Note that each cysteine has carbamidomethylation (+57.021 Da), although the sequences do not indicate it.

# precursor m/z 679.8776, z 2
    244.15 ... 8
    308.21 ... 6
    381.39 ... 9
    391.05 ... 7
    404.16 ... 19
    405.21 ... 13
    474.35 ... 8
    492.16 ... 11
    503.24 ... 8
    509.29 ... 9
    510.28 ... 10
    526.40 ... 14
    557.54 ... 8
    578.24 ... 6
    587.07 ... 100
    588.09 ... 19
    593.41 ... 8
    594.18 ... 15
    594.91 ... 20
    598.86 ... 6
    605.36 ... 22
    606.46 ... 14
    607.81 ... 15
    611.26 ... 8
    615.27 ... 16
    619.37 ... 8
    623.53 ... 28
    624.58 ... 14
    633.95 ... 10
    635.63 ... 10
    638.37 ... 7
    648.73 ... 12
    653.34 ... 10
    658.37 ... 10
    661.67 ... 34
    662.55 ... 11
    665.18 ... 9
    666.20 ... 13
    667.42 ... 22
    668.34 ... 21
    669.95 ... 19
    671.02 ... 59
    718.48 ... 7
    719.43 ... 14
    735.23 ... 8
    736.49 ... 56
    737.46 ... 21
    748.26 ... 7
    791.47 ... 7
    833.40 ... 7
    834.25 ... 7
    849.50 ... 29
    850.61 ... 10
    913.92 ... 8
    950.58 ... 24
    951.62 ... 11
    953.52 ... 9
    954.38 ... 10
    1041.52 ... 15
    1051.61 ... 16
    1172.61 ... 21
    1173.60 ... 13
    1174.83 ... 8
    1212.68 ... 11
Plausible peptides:
  SGYTTIINKYAK (confidence 0.99)
PTMs: none | Theoretical neutral mass: 1357.7242 Da | Share of listed intensity explained: 37% | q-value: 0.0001 | Order taken from the database: S1-G2, I7-N8, Y10-A11
Identified fragments: 381.39 y3+; 509.29 y4+; 736.49 y6+; 849.50 y7+; 950.58 y8+; 1051.61 y9+; 526.40 y9++; 607.81 y10++; 308.21 b3+; 510.28 b5+; 1212.68 b11+; 598.86 y10-H2O++; 391.05 b4-H2O+; 492.16 b5-H2O+; 833.40 b8-NH3+; 605.36 b6-H2O+ or y5-H2O+; 623.53 y5+ or b6+; 671.02 precursor-H2O++; 737.46 y6+ isotope; 951.62 y8+ isotope

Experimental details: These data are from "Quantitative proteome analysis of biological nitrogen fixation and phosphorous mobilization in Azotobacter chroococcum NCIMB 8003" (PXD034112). The proteins had been digested by trypsin. Precursors were fragmented using CID; instrument: Orbitrap Fusion. Fragment tolerance: 0.5 m/z.